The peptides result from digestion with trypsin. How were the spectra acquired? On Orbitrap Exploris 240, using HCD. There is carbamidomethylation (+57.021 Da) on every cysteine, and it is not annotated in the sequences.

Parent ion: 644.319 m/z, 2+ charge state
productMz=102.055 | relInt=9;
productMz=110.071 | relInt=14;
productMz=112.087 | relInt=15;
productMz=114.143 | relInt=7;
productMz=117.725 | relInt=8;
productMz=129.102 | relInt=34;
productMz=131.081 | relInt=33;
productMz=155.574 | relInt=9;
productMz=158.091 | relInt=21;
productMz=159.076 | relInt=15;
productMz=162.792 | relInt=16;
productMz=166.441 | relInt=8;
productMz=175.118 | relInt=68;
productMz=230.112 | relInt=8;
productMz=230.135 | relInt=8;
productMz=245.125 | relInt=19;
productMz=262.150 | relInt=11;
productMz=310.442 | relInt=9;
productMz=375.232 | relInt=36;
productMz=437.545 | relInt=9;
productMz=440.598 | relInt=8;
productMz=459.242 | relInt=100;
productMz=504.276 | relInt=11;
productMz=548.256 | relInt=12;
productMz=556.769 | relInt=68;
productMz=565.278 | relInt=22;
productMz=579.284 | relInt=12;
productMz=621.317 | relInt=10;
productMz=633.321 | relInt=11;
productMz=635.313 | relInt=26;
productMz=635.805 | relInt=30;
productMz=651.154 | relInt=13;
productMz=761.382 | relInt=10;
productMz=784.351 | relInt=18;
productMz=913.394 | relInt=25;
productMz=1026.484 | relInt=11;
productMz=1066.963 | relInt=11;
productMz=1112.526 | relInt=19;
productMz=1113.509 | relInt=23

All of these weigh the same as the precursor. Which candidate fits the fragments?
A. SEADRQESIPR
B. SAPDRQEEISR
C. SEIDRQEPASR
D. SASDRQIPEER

SAPDRQEEISR, labeled B. For the b and y ions, the match counts are 2 for A, 13 for B, 4 for C and 4 for D.

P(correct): 0.99
Explained peaks: immonium E = 102.055; immonium R-NH3 = 112.087; a2 = 131.081; y1-NH3 = 158.091; b2 = 159.076; y1 = 175.118; y2-NH3 = 245.125; y2 = 262.150; y3 = 375.232; y7^2+ = 459.242; y4 = 504.276; b10-H2O^2+ = 548.256; y9-NH3^2+ = 556.769; y9^2+ = 565.278; y5 = 633.321; prec-H2O^2+ = 635.313; prec-NH3^2+ = 635.805; y6 = 761.382; b7 = 784.351; b8 = 913.394; b9 = 1026.484; y9-NH3 = 1112.526; b10 = 1113.509